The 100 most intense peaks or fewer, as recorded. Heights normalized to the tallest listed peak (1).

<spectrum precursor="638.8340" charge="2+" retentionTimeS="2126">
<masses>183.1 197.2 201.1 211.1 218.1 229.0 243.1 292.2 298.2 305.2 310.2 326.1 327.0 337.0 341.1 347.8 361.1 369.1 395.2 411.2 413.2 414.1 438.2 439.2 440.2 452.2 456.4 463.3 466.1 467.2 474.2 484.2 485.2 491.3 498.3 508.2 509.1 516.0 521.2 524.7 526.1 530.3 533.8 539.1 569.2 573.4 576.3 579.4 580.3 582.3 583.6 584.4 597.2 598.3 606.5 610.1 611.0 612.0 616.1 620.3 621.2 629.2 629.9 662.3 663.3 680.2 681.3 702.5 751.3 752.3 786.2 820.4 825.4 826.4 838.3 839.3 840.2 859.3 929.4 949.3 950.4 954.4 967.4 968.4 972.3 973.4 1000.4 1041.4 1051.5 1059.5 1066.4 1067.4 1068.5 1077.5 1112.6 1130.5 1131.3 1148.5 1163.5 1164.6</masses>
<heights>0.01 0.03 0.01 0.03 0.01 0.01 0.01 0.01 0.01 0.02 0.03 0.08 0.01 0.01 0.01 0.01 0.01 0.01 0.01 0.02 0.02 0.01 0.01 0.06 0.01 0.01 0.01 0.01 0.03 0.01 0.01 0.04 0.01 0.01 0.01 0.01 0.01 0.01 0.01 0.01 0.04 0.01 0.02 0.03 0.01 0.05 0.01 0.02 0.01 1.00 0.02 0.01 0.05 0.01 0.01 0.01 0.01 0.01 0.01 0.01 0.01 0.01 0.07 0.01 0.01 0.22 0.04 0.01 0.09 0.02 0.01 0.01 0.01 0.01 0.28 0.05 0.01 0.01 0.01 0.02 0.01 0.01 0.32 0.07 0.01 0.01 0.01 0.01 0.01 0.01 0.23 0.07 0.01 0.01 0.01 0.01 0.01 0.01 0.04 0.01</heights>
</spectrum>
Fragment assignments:
m/z 680.2: y6
m/z 751.3: y7 +A
m/z 838.3: y8 +S
m/z 967.4: y9 +E
m/z 484.2: y9²⁺
m/z 1066.4: y10 +V
m/z 533.8: y10²⁺
m/z 1163.5: y11 +P
m/z 582.3: y11²⁺
m/z 211.1: b2 +IP
m/z 310.2: b3 +V
m/z 439.2: b4 +E
m/z 526.1: b5 +S
m/z 597.2: b6 +A
m/z 629.9: prec-H2O²⁺
m/z 440.2: b4 iso1
m/z 598.3: b6 iso1
m/z 681.3: y6 iso1
m/z 752.3: y7 iso1
m/z 839.3: y8 iso1
m/z 968.4: y9 iso1
m/z 1067.4: y10 iso1
m/z 1164.6: y11 iso1
First choice: IPVESAPMFSAK
Assignment confidence: 99%
Other possibilities: none close
Elemental formula: C58H93N13O17S | Theoretical neutral mass: 1275.6533 Da | Cleavages seen: 6 of 11 | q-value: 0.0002 | Neutral mass: 1275.653 Da

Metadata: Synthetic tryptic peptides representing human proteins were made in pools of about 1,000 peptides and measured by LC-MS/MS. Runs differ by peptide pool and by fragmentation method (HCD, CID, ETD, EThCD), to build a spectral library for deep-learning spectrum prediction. Conditions of this sample: run type: standard; material: synthetic tryptic peptide pool. Spectra were recorded on Orbitrap Fusion ETD using CID fragmentation. The fragment scans are low resolution (about ±0.5 m/z). The sample consists of synthetic peptides.